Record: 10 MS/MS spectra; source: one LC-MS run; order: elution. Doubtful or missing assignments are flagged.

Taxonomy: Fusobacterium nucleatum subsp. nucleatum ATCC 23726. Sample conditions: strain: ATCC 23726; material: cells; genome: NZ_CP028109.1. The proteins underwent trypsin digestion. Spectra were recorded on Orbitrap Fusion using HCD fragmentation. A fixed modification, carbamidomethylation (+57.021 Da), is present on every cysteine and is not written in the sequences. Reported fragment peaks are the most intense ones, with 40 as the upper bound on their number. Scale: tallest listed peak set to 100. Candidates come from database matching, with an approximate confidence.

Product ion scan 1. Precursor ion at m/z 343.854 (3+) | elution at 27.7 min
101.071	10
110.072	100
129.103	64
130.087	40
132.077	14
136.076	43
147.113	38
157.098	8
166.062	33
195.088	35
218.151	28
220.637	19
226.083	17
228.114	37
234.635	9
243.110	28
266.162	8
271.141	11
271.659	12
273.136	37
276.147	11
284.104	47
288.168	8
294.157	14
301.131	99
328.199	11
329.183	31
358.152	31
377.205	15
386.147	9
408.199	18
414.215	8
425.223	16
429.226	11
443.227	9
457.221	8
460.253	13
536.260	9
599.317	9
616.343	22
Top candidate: LYHGVNQAK
Confidence in the match: secure, 99%
PTMs: none; Explained intensity: 53%
Matched peaks: 101.07 (Imm-Q), 110.07 (Imm-H), 129.10 (y1-H2O), 130.09 (y1-NH3), 136.08 (Imm-Y), 147.11 (y1), 218.15 (y2), 271.14 (internal-GVN), 294.16 (internal-HGV), 328.20 (y3-H2O), 329.18 (y3-NH3), 358.15 (internal-YHG), 377.21 (y7 2+), 408.20 (internal-HGVN), 414.22 (b3), 443.23 (y4-NH3), 457.22 (internal-YHGV), 460.25 (y4), 599.32 (y6-NH3), 616.34 (y6)

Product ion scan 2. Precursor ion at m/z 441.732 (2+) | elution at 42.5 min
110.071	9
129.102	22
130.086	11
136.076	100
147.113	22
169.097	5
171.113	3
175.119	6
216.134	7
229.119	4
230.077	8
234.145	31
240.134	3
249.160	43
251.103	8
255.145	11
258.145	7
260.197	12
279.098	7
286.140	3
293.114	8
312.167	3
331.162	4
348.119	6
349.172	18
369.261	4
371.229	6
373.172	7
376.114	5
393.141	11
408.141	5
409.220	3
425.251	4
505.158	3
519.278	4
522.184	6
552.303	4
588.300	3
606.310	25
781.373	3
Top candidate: YISGIDSK
Confidence in the match: secure, 99%
PTMs: none; Explained intensity: 71%
Matched peaks: 129.10 (y1-H2O), 130.09 (y1-NH3), 136.08 (Imm-Y), 147.11 (y1), 171.11 (internal-GI), 216.13 (y2-H2O), 229.12 (internal-ID), 234.15 (y2), 240.13 (internal-ISG-H2O), 249.16 (a2), 258.15 (internal-ISG), 286.14 (internal-GID), 331.16 (y3-H2O), 349.17 (y3), 371.23 (internal-ISGI), 373.17 (internal-SGID), 519.28 (y5), 588.30 (y6-H2O), 606.31 (y6)

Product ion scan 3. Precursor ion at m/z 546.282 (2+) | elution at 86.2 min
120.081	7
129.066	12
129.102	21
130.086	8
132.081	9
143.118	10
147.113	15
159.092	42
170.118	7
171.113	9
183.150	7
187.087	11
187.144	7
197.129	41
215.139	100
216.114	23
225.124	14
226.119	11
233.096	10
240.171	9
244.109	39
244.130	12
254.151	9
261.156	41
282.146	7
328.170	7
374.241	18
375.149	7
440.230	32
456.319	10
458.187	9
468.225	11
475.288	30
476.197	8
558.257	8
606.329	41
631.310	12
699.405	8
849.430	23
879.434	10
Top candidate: EIGWMTLNK
Confidence in the match: secure, 99%
PTMs: none; Explained intensity: 68%
Matched peaks: 129.10 (y1-H2O), 130.09 (y1-NH3), 143.12 (internal-IG-CO), 147.11 (y1), 159.09 (Imm-W), 171.11 (internal-IG), 215.14 (a2), 216.11 (internal-GW-CO), 225.12 (b2-H2O), 233.10 (internal-MT), 244.11 (internal-GW), 244.13 (y2-NH3), 261.16 (y2), 282.15 (b3-H2O), 374.24 (y3), 375.15 (internal-GWM), 468.23 (b4-H2O), 475.29 (y4), 476.20 (internal-GWMT), 606.33 (y5), 849.43 (y7)

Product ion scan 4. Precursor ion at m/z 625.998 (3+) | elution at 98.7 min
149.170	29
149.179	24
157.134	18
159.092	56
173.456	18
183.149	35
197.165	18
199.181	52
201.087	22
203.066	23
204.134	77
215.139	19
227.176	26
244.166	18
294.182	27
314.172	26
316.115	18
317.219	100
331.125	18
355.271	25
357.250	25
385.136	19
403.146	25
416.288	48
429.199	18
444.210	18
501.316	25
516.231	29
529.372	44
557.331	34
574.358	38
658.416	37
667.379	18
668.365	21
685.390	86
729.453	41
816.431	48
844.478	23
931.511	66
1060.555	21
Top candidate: KLLSDQMESDAELVLGK
Confidence in the match: secure, 99%
PTMs: none; Explained intensity: 70%
Matched peaks: 199.18 (internal-LL-CO), 201.09 (internal-AE), 203.07 (internal-SD), 204.13 (y2), 227.18 (internal-LL), 314.17 (internal-AEL), 316.12 (internal-DAE), 317.22 (y3), 331.13 (internal-SDQ), 355.27 (b3), 403.15 (internal-ESDA), 416.29 (y4), 429.20 (internal-DAEL), 444.21 (internal-LSDQ), 529.37 (y5), 557.33 (b5), 658.42 (y6), 667.38 (b6-H2O), 668.37 (b6-NH3), 685.39 (b6), 729.45 (y7), 816.43 (b7), 844.48 (y8), 931.51 (y9), 1060.56 (y10)

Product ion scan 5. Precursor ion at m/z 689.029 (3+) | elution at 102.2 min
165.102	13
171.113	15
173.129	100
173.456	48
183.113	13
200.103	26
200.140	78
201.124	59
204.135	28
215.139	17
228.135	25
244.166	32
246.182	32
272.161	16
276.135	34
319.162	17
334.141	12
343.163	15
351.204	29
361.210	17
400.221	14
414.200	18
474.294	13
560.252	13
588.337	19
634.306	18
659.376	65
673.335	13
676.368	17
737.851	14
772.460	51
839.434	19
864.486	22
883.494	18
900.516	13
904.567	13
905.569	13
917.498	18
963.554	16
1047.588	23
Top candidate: SLAQFQNTQFQIANLDVK
Confidence in the match: secure, 99%
PTMs: none; Explained intensity: 66%
Matched peaks: 173.13 (a2), 183.11 (b2-H2O), 200.10 (internal-AQ), 200.14 (internal-NL-CO), 201.12 (b2), 228.14 (internal-NL), 244.17 (a3), 246.18 (y2), 272.16 (b3), 276.14 (internal-QF), 343.16 (internal-NLD), 361.21 (y3), 400.22 (b4), 414.20 (internal-ANLD), 474.29 (y4), 588.34 (y5), 659.38 (y6), 772.46 (y7), 883.49 (y8-NH3), 900.52 (y8), 1047.59 (y9)
Apparently also in the isolation window: KMGNEIQESLVYFGEVPK/3 at m/z 690.02, with 560.25 (b5), 673.34 (b6), 676.37 (y6), 839.43 (y7)

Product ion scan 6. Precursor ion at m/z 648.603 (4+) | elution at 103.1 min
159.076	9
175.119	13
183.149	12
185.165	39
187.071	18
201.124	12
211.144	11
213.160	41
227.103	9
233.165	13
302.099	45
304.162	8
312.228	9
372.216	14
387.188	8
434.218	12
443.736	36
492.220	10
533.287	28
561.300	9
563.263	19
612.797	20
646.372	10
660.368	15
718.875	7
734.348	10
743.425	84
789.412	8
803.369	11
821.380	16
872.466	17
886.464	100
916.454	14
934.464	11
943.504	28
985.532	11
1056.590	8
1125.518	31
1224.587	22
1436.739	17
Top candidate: VIVPRPDISDSAADVLAEPIVVCR
Confidence in the match: probable, 90%
PTMs: only the fixed ones; Explained intensity: 47%
Matched peaks: 159.08 (internal-SA), 175.12 (y1), 183.15 (internal-PI-CO), 185.17 (a2), 201.12 (internal-IS), 211.14 (internal-PI), 213.16 (b2), 227.10 (internal-EP), 312.23 (b3), 372.22 (y6 2+), 434.22 (y3), 533.29 (y4), 646.37 (y5), 718.88 (b14 2+), 743.43 (y6), 872.47 (y7), 943.50 (y8), 1056.59 (y9), 1436.74 (b14)
Apparently also in the isolation window: ADDLFIPEHQLESIVPEVKEER/4 at m/z 649.08, with 187.07 (b2), 302.10 (b3), 304.16 (y2), 561.30 (y4), 660.37 (y5), 789.41 (y6), 886.46 (y7), 985.53 (y8)

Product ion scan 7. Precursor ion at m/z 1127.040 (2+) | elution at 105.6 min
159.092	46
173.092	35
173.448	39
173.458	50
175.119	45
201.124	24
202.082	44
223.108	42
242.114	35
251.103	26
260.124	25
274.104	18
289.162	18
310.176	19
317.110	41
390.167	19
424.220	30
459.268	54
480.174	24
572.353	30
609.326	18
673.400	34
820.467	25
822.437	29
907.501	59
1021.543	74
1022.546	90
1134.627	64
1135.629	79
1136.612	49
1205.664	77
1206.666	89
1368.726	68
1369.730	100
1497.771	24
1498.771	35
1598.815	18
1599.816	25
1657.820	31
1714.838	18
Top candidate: NSDYYNQSIYHIFAINYK
Confidence in the match: probable, 90%
PTMs: none; Explained intensity: 20%
Matched peaks: 202.08 (b2), 310.18 (y2), 317.11 (b3), 424.22 (y3), 480.17 (b4), 1368.73 (y11), 1369.73 (y11 isotope)
Apparently also in the isolation window: TASYNDTEYALNSFTLGGGIR/2 at m/z 1125.53, with 173.09 (b2), 175.12 (y1), 260.12 (b3), 459.27 (y5), 572.35 (y6), 673.40 (y7), 820.47 (y8), 907.50 (y9), 1021.54 (y10), 1134.63 (y11), 1205.66 (y12), 1497.77 (y14), 1598.82 (y15)

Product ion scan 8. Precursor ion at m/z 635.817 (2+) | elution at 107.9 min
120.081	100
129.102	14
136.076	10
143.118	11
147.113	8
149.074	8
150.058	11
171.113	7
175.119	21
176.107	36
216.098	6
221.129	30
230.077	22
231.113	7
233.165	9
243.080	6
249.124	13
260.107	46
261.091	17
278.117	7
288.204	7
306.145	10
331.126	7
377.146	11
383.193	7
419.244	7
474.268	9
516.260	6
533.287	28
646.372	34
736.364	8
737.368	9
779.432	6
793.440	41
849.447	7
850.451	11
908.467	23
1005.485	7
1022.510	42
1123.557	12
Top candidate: FTNDFLNMIR
Confidence in the match: secure, 99%
PTMs: none; Explained intensity: 62%
Matched peaks: 120.08 (Imm-F), 175.12 (y1), 216.10 (internal-TN), 221.13 (a2), 230.08 (internal-ND), 231.11 (b2-H2O), 249.12 (b2), 288.20 (y2), 331.13 (internal-TND), 377.15 (internal-NDF), 419.24 (y3), 516.26 (y4-NH3), 533.29 (y4), 646.37 (y5), 793.44 (y6), 908.47 (y7), 1005.49 (y8-NH3), 1022.51 (y8), 1123.56 (y9)
Apparently also in the isolation window: SAFLIFDEGIR/2 at m/z 634.34, with 306.15 (b3), 474.27 (y4), 736.36 (y6), 849.45 (y7)

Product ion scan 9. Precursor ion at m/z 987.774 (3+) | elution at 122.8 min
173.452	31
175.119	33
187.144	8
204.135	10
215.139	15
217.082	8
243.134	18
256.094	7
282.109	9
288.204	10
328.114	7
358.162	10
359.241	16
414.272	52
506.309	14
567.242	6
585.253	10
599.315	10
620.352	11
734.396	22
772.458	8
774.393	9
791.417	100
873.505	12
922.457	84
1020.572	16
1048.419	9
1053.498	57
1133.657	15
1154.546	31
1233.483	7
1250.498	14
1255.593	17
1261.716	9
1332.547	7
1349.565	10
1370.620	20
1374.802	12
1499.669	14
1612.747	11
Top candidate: GGDGSENSLSSGMAVLEDTTMMGNNFAIR
Confidence in the match: secure, 99%
PTMs: none; Explained intensity: 70%
Matched peaks: 175.12 (y1), 215.14 (internal-LE-CO), 217.08 (internal-SE), 243.13 (internal-LE), 288.20 (y2), 358.16 (internal-LED), 359.24 (y3), 506.31 (y4), 620.35 (y5), 734.40 (y6), 774.39 (y7-NH3), 791.42 (y7), 922.46 (y8), 1048.42 (b12), 1053.50 (y9), 1154.55 (y10), 1250.50 (b14), 1255.59 (y11), 1332.55 (b15-NH3), 1349.57 (b15), 1370.62 (y12), 1499.67 (y13), 1612.75 (y14)

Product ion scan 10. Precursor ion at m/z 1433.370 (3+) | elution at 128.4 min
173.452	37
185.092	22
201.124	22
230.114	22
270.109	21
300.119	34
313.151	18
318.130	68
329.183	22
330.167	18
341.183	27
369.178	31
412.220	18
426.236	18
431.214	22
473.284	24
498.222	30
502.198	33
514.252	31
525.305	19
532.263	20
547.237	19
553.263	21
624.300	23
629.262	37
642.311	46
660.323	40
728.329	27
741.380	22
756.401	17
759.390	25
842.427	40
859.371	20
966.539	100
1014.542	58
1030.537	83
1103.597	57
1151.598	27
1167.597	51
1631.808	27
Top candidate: TTDITGAVTLPDGVEMVM(+15.99)PGDNITMTVELIHPIAM(+15.99)EQGLR
Confidence in the match: outside chance, 20%
Other contenders: TTDITGAVTLPDGVEMVMPGDNITM(+15.99)TVELIHPIAM(+15.99)EQGLR (outside chance, 15%); TTDITGAVTLPDGVEM(+15.99)VMPGDNITMTVELIHPIAM(+15.99)EQGLR (outside chance, 10%); TTDITGAVTLPDGVEMVM(+15.99)PGDNITM(+15.99)TVELIHPIAMEQGLR (outside chance, 5%)
Matched peaks for the first candidate: 185.09 (b2-H2O), 201.12 (internal-VT), 230.11 (internal-TGA), 270.11 (internal-PDG), 300.12 (b3-H2O), 318.13 (b3), 329.18 (internal-NIT), 330.17 (internal-TDI), 369.18 (internal-PDGV), 431.21 (b4), 473.28 (y4), 498.22 (internal-PDGVE), 514.25 (b5-H2O), 532.26 (b5), 629.26 (internal-PDGVEM), 642.31 (b7-H2O), 660.32 (b7), 741.38 (b8-H2O), 756.40 (y7-CH4SO), 759.39 (b8), 842.43 (b9-H2O), 966.54 (y9-CH4SO), 1030.54 (y9), 1103.60 (y10-CH4SO), 1167.60 (y10)